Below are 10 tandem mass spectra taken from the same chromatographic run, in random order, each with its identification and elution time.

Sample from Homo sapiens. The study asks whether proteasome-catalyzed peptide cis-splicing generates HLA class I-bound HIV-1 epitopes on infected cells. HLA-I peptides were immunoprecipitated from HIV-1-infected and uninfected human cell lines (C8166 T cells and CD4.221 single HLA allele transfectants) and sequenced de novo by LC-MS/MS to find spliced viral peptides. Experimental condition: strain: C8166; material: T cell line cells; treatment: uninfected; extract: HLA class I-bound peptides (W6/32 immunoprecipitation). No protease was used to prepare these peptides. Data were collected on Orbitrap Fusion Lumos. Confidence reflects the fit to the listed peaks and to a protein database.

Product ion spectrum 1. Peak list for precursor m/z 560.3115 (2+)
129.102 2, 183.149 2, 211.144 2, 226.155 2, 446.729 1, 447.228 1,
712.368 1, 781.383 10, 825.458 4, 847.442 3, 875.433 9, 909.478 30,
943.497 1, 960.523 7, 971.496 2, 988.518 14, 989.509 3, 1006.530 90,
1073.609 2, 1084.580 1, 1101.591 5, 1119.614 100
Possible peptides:
1. LPKSRENYL: confident
Fragment ions: {"a2": 183.149, "b2": 211.144, "int(PK)": 226.155, "y7-NH3++": 446.729, "int(PKSREN)": 712.368, "y6": 781.383, "b7": 825.458, "y7": 909.478, "a8": 960.523, "b8-NH3": 971.496, "b8": 988.518, "y8-NH3": 989.509, "y8": 1006.530, "precursor": 1119.614}
Retention time: 29.0 min

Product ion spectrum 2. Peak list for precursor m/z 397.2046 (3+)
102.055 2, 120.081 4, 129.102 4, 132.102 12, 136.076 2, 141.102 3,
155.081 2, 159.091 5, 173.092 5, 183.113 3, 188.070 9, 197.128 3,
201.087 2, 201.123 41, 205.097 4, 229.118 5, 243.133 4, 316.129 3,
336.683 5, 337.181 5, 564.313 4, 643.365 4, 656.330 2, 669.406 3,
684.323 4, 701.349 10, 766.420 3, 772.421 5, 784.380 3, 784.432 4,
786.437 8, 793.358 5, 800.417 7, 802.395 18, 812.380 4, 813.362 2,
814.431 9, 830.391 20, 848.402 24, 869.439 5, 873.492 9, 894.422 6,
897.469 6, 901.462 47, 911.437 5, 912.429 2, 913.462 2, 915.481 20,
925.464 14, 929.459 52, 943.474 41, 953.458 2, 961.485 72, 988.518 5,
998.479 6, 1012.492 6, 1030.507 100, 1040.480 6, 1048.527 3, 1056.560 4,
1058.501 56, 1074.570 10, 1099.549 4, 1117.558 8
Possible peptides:
1. DLMRRQEEL: confident
Fragment ions: {"imm E": 102.055, "y1": 132.102, "a2": 201.123, "b2": 229.118, "y2-H2O": 243.133, "b5++": 336.683, "y5-H2O": 656.330, "a6": 772.421, "b6": 800.417, "a7": 901.462, "b7-NH3": 912.429, "b7": 929.459, "y7-H2O": 943.474, "y7": 961.485, "a8": 1030.507, "y8-H2O": 1056.560, "b8": 1058.501, "y8": 1074.570}
Probable co-eluting peptide: AEDLRAKAEW, 3+, precursor 396.87. Ions: b2 201.087, y1 205.097, b7 784.432, y7 873.492, y8 988.518, y9 1117.558
Retention time: 33.8 min

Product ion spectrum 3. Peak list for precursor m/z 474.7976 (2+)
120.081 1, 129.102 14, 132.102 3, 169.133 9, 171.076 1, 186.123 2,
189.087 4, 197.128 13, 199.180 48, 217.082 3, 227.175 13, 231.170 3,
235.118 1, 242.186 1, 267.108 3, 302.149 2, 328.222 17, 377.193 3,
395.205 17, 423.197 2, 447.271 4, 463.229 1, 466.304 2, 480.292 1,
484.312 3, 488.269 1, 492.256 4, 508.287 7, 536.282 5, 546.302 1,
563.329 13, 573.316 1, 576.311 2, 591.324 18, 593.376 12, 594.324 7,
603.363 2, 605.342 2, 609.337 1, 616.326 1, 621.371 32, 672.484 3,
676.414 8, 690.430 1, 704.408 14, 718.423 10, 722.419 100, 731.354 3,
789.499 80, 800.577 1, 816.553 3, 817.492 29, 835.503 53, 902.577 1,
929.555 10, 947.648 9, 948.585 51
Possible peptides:
1. IIKEHPVI: confident
Fragment ions: {"y1": 132.102, "int(PV-CO)": 169.133, "int(PV)": 197.128, "a2": 199.180, "b2": 227.175, "y2": 231.170, "int(HP)": 235.118, "int(IK)": 242.186, "int(EH)": 267.108, "y3": 328.222, "int(KEH-H2O)": 377.193, "int(KEH)": 395.205, "y4-H2O": 447.271, "int(EHPV)": 463.229, "b4-H2O": 466.304, "b4": 484.312, "int(KEHP)": 492.256, "int(IKEH)": 508.287, "y5-H2O": 576.311, "a5": 593.376, "y5": 594.324, "b5-H2O": 603.363, "b5": 621.371, "a6": 690.430, "y6-H2O": 704.408, "b6": 718.423, "y6": 722.419, "a7": 789.499, "b7": 817.492, "y7": 835.503, "precursor": 948.585}
Retention time: 30.3 min

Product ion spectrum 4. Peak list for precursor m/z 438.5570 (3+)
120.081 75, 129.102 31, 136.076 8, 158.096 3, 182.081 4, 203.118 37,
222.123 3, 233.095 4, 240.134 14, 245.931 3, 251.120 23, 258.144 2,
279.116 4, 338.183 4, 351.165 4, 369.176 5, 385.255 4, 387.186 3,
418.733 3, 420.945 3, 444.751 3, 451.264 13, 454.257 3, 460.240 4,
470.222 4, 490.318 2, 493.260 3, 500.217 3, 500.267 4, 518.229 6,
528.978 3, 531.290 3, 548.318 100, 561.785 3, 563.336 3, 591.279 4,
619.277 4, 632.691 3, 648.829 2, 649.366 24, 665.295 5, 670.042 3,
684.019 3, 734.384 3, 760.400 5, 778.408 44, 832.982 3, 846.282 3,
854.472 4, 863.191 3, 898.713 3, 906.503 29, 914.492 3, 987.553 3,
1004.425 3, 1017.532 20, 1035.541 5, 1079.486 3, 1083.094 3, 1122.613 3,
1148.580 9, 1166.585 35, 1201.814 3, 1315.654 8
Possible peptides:
1. FMEKETPLRY: confident
Fragment ions: {"imm F": 120.081, "imm Y": 136.076, "y1": 182.081, "int(EK-H2O)": 240.134, "a2": 251.120, "int(EK)": 258.144, "b2": 279.116, "y2": 338.183, "int(EKE-H2O)": 369.176, "int(EKE)": 387.186, "y7-H2O++": 444.751, "y3": 451.264, "int(MEKE)": 518.229, "y4-NH3": 531.290, "y4": 548.318, "y5": 649.366, "b5": 665.295, "y6-H2O": 760.400, "y6": 778.408, "y7": 906.503, "y8-H2O": 1017.532, "y8": 1035.541, "y9-H2O": 1148.580, "y9": 1166.585}
Retention time: 73.0 min

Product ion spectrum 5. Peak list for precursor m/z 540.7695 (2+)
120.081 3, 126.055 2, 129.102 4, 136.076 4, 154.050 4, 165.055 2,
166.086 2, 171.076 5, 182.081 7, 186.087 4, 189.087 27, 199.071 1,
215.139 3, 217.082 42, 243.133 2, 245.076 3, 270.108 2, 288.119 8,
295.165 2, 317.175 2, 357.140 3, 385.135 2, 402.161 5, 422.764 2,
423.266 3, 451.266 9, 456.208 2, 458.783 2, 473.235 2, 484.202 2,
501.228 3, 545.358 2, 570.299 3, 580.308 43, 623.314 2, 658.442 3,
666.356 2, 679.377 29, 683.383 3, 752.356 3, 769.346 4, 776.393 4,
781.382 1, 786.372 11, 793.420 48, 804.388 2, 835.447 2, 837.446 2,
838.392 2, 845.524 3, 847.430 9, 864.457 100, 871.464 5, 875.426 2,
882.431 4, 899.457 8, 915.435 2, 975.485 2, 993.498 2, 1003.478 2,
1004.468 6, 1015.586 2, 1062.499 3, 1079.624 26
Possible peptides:
1. SEANVERLY: confident
Fragment ions: {"imm Y": 136.076, "y1": 182.081, "int(AN)": 186.087, "a2": 189.087, "b2-H2O": 199.071, "b2": 217.082, "b3-H2O": 270.108, "b3": 288.119, "y2": 295.165, "b4-NH3": 385.135, "b4": 402.161, "y3": 451.266, "a5": 473.235, "b5-NH3": 484.202, "b5": 501.228, "y4": 580.308, "y5": 679.377, "b7-NH3": 769.346, "y6-NH3": 776.393, "b7": 786.372, "y6": 793.420, "y7-NH3": 847.430, "y7": 864.457, "a8": 871.464, "b8-NH3": 882.431, "b8": 899.457, "y8-H2O": 975.485, "y8": 993.498}
Retention time: 37.6 min

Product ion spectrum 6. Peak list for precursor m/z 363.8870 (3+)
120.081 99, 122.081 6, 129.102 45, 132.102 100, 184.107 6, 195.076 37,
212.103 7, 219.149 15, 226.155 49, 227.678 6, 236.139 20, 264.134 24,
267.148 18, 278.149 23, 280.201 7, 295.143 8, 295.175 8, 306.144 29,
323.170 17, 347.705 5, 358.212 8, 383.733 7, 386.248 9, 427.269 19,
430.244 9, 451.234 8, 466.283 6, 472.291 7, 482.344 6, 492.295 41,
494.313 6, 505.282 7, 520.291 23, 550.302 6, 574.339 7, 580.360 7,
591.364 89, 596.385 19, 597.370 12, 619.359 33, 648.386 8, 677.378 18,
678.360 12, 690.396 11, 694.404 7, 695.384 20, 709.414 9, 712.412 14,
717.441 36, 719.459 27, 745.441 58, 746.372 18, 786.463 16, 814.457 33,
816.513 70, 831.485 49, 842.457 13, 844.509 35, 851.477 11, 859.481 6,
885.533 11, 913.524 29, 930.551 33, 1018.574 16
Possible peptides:
1. NPKPKFFVL: confident
Fragment ions: {"imm F": 120.081, "y1": 132.102, "a2": 184.107, "b2-NH3": 195.076, "b2": 212.103, "b3-NH3": 323.170, "b6-H2O++": 347.705, "precursor-NH3+++": 358.212, "b7++": 430.244, "int(PKFF)": 520.291, "int(PKFFV)": 619.359, "b6-H2O": 694.404, "b6-NH3": 695.384, "b6": 712.412, "int(PKPKFF)": 745.441, "a7": 831.485, "b7-NH3": 842.457, "b7": 859.481}
Retention time: 48.1 min

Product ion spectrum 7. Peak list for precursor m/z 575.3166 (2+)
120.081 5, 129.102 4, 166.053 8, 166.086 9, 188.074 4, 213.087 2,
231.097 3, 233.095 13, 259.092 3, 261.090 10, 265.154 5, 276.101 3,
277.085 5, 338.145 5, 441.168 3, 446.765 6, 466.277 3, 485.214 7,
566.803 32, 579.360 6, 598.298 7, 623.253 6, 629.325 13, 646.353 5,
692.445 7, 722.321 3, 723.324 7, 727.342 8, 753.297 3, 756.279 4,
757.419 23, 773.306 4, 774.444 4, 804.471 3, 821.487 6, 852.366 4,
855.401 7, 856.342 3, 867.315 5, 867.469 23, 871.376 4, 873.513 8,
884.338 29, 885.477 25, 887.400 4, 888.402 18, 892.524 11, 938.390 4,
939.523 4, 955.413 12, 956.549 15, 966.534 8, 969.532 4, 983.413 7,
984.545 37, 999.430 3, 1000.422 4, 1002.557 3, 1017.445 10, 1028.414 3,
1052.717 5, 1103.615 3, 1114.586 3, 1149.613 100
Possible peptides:
1. RETLEKQVF: probable
Fragment ions: {"imm F": 120.081, "y1": 166.086, "y2": 265.154, "precursor-NH3++": 566.803, "b5": 629.325, "b6": 757.419, "b7-H2O": 867.469, "b7": 885.477, "a8": 956.549, "b8-H2O": 966.534, "b8": 984.545}
Probable co-eluting peptide: EEAEIIRKY, 2+, precursor 575.81. Ions: b2 259.092, y3 466.277, y4 579.360, y5 692.445, y6 821.487, y7 892.524, b8 969.532
Retention time: 32.4 min

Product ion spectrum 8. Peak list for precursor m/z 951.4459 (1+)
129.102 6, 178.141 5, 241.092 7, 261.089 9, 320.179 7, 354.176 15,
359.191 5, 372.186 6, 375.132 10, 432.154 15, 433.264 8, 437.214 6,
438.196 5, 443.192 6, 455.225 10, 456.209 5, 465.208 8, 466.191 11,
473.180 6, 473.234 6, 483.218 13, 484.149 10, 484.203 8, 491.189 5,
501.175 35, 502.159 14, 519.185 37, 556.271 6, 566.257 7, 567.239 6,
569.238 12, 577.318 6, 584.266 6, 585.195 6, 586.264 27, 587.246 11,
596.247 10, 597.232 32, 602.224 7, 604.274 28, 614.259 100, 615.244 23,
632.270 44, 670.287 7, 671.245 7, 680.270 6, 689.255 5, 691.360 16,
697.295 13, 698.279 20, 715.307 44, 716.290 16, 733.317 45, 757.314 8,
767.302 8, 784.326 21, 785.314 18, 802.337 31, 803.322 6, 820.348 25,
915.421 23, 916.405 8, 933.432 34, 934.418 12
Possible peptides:
1. MENGSITSI: confident
Fragment ions: {"b2": 261.089, "y3": 320.179, "int(GSIT)": 359.191, "int(NGSI)": 372.186, "b3": 375.132, "b4": 432.154, "y4": 433.264, "a5": 491.189, "b5-H2O": 501.175, "b5-NH3": 502.159, "b5": 519.185, "y6": 577.318, "a6": 604.274, "b6-H2O": 614.259, "b6-NH3": 615.244, "b6": 632.270, "y7": 691.360, "b7-H2O": 715.307, "b7-NH3": 716.290, "b7": 733.317, "b8-H2O": 802.337, "b8-NH3": 803.322, "b8": 820.348, "precursor-H2O": 933.432, "precursor-NH3": 934.418}
Retention time: 49.6 min

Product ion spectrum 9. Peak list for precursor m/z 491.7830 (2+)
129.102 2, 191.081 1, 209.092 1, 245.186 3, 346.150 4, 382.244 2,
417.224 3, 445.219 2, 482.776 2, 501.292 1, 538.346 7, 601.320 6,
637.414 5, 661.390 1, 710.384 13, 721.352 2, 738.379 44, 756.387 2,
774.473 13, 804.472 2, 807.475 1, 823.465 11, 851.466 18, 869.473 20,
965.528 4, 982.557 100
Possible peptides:
1. (-17.03)-QPHVRHLL: confident
Fragment ions: {"b2-H2O": 191.081, "b2": 209.092, "y2": 245.186, "b3": 346.150, "y3": 382.244, "a4": 417.224, "b4": 445.219, "precursor-H2O++": 482.776, "y4": 538.346, "b5": 601.320, "y5": 637.414, "a6": 710.384, "b6-NH3": 721.352, "b6": 738.379, "y6": 774.473, "a7": 823.465, "b7": 851.466, "precursor": 982.557}
Retention time: 33.7 min

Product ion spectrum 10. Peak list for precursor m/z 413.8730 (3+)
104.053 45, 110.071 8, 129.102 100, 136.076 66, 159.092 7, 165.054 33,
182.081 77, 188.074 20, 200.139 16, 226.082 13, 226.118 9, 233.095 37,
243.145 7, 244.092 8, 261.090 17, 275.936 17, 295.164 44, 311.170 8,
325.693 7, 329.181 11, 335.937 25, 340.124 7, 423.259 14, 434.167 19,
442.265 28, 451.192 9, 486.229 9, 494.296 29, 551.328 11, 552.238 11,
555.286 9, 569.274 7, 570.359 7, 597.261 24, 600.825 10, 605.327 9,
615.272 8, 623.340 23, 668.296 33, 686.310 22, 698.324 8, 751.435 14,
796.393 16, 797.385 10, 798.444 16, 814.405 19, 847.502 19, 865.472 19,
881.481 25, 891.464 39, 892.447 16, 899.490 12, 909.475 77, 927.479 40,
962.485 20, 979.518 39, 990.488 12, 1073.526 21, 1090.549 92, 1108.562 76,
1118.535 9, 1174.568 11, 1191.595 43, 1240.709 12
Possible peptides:
1. MENNKEAKLY: confident
Fragment ions: {"imm M": 104.053, "imm Y": 136.076, "y1": 182.081, "int(AK)": 200.139, "int(EN-H2O)": 226.082, "a2": 233.095, "int(NK)": 243.145, "int(EN)": 244.092, "b2": 261.090, "y2": 295.164, "int(KEA-H2O)": 311.170, "int(KEA)": 329.181, "y3": 423.259, "int(EAKL)": 442.265, "int(ENNK)": 486.229, "y4": 494.296, "y5-H2O": 605.327, "y5": 623.340, "y6": 751.435, "y7": 865.472, "y8-NH3": 962.485, "y8": 979.518, "y9-H2O": 1090.549, "y9": 1108.562}
Retention time: 26.6 min